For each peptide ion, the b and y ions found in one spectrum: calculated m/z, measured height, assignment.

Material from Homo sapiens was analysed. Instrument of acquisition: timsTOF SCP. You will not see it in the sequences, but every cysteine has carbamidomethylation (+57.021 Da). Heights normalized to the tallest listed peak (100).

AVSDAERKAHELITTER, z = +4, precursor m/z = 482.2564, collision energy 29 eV
304.162 27 <y2> | 366.716 14 <y6 2+> | 405.209 18 <y3> | 444.209 8 <b5> | 464.746 22 <b9 2+>
499.767 15 <y8 2+> | 506.257 37 <y4> | 533.275 9 <b10 2+> | 535.285 22 <y9 2+> | 599.333 15 <y10 2+>
619.341 100 <y5> | 677.383 31 <y11 2+> | 710.881 4 <b13 2+> | 732.425 22 <y6> | 741.905 19 <y12 2+>
861.468 8 <y7> | 878.453 36 <y15 2+> | 1065.544 8 <b10> | 1069.564 7 <y9>

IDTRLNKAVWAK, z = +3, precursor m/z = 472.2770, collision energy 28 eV
229.118 34 <b2> | 330.166 22 <b3> | 357.201 60 <b6 2+> | 404.229 51 <y3> | 456.767 43 <b8 2+>
486.267 35 <b4> | 503.298 31 <y4> | 543.333 80 <y9 2+> | 574.335 62 <y5> | 593.856 40 <y10 2+>
599.341 17 <b10 2+> | 599.351 38 <b5> | 651.370 100 <y11 2+> | 713.394 43 <b6> | 841.489 29 <b7>
1011.595 6 <b9>

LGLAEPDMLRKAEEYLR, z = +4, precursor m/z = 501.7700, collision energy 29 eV
451.266 37 <y3> | 454.745 61 <y7 2+> | 532.796 72 <y8 2+> | 580.309 43 <y4> | 589.338 88 <y9 2+>
654.858 19 <y10 2+> | 712.372 30 <y11 2+> | 712.882 56 <b13 2+> | 760.898 100 <y12 2+> | 780.389 45 <y6>
825.419 35 <y13 2+> | 860.938 42 <y14 2+> | 908.484 37 <y7> | 940.481 53 <b9>